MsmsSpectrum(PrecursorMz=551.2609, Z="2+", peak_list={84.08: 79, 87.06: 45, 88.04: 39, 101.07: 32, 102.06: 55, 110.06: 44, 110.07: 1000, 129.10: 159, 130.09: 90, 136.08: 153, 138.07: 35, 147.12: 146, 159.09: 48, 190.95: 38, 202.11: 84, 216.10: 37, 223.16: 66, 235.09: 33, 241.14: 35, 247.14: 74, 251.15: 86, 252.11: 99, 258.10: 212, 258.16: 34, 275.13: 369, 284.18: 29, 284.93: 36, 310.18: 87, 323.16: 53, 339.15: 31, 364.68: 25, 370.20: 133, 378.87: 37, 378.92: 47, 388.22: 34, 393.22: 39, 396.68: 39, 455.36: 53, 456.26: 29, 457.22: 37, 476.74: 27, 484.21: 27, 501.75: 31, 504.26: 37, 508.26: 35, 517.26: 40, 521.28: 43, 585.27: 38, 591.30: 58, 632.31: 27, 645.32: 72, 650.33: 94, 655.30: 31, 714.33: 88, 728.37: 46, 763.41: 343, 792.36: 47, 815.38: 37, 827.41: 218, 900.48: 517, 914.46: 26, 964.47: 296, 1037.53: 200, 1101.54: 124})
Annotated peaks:
147.12,y_1 +K
310.18,y_2 +Y
457.22,y_3 +M[+15.9949]
585.27,y_4 +Q
714.33,y_5 +E
827.41,y_6 +L
964.47,y_7 +H
275.13,b_2 +HH
388.22,b_3 +L
517.26,b_4 +E
645.32,b_5 +Q
323.16,b_5(2+)
792.36,b_6 +M[+15.9949]
396.68,b_6(2+)
129.10,y_1-H2O
130.09,y_1-NH3
393.22,y_3-CH4SO
521.28,y_4-CH4SO
650.33,y_5-CH4SO
763.41,y_6-CH4SO
900.48,y_7-CH4SO
370.20,b_3-H2O
728.37,b_6-CH4SO
247.14,a_2
1101.54,precursor
223.16,int HL-CO
251.15,int HL
508.26,int HLEQ
84.08,imm(K-NH3)
101.07,imm(Q)
102.06,imm(E)
110.07,imm(H)
136.08,imm(Y)
First choice: HHLEQM[+15.9949]YK
Probability: 99%
Could also be: none in contention
Explained intensity: 75%
Bonds covered: 7 of 7
Source protein: Transmembrane protein 201 (TMEM201, Q5SNT2)
Protein positions: 155-162
Protein's organism: Homo sapiens
Measured neutral mass: 1100.507 Da

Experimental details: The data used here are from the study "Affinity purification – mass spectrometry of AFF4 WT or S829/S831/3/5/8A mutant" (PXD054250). Origin (species): Homo sapiens. Conditions of this sample: strain: HEK293T; material: cells; treatment: insulin; dose: 100 nM; time: 30 min; extract: anti-FLAG immunoprecipitation. Proteins were subjected to digestion with trypsin. The spectra were recorded on Orbitrap Fusion Lumos. Multiply charged fragments may be listed at their singly charged m/z, since the data were charge-deconvoluted.